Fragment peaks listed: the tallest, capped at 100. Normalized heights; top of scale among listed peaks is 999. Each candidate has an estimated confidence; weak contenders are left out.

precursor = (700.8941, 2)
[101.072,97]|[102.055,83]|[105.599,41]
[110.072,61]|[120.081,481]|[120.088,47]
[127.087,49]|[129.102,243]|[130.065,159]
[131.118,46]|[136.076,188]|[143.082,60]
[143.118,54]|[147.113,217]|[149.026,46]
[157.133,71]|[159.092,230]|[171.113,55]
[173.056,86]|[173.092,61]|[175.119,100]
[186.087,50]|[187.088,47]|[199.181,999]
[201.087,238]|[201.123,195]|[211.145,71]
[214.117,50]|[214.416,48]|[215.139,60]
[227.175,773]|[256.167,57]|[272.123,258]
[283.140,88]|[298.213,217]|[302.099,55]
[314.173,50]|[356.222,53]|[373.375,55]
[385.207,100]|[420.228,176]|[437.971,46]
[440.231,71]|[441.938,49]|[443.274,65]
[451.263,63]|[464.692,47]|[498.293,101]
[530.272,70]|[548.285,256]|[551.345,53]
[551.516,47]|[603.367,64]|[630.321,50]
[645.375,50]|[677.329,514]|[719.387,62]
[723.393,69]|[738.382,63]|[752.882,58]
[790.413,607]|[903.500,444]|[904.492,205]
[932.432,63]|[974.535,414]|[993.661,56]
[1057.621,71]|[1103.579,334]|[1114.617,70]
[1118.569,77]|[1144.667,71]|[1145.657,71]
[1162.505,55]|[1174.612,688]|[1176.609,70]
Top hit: LLAEALLEQC(+57.02)LK (confidence 99%)
Modifications: carbamidomethylation on C10; Elemental formula: C62H109N15O19S; Theoretical neutral mass: 1399.7745 Da; Mass error: -0.6 ppm; Share of listed intensity explained: 62%; Cleavages seen: 9 of 11; From protein: Tetratricopeptide repeat protein 7A (TTC7A, Q9ULT0); Residues whose order the peaks leave open: C10-L11
Peak identities: 101.072 immonium Q, 102.055 immonium E, 129.102 y1-H2O, 147.113 y1, 173.092 AE-CO internal, 199.181 a2, 201.087 AE internal, 227.175 b2, 272.123 AEA internal, 298.213 b3, 314.173 LAE internal, 385.207 LAEA internal, 420.228 y3, 498.293 b5, 530.272 y4-H2O, 548.285 y4, 677.329 y5, 790.413 y6, 903.500 y7, 974.535 y8, 1103.579 y9, 1174.612 y10

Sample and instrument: Organism of origin: Homo sapiens. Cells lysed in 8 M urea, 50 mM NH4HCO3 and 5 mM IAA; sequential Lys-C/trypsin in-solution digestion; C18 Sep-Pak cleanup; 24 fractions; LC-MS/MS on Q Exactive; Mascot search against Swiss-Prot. Sample details: run type: fraction series; strain: MHCC97H; material: cells; health: hepatocellular carcinoma; method: Q Exactive, data-dependent LC-MS/MS; fraction: fraction 12. Method used for fragmentation: HCD.